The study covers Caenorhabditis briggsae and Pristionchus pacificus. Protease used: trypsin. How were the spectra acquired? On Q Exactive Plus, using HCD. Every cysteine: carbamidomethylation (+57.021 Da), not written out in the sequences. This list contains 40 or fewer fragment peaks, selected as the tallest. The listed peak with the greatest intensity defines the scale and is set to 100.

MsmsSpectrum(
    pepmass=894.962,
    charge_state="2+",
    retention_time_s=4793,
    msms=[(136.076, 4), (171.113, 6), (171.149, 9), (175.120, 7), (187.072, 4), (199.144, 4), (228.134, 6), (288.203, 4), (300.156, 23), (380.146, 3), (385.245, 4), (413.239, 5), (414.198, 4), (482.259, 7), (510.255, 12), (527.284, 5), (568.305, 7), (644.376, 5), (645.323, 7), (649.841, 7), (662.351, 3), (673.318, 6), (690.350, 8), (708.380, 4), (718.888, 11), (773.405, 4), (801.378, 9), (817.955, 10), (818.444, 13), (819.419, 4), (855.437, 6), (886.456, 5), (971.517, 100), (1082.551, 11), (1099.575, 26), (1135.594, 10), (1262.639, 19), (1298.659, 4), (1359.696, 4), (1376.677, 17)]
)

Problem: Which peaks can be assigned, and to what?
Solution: {"136.076": "immonium Y", "171.113": "b2", "175.120": "y1", "187.072": "int(GE)", "228.134": "int(LN)", "288.203": "y2", "300.156": "b3", "385.245": "a4", "413.239": "b4", "414.198": "int(GELN)", "510.255": "b5-NH3", "527.284": "b5", "644.376": "y5", "662.351": "a6", "673.318": "b6-NH3", "690.350": "b6", "801.378": "b7-NH3", "886.456": "precursor-NH3++", "971.517": "y8", "1082.551": "y9-NH3", "1099.575": "y9", "1262.639": "y10", "1376.677": "y11"}

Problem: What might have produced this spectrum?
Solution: LGELNYQPTEQDILR
Match probability: 99%

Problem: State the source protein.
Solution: Guanine nucleotide-binding protein G(O) subunit alpha (WBGene00113200, A0A8R1YGE6, Pristionchus pacificus), residues 163 to 177.

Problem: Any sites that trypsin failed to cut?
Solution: Count: 0.

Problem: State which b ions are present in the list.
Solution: b2, b3, b4, b5 and b6.

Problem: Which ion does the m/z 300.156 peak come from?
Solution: m/z 300.156 is b3: the first 3 residues (LGE), charge 1+.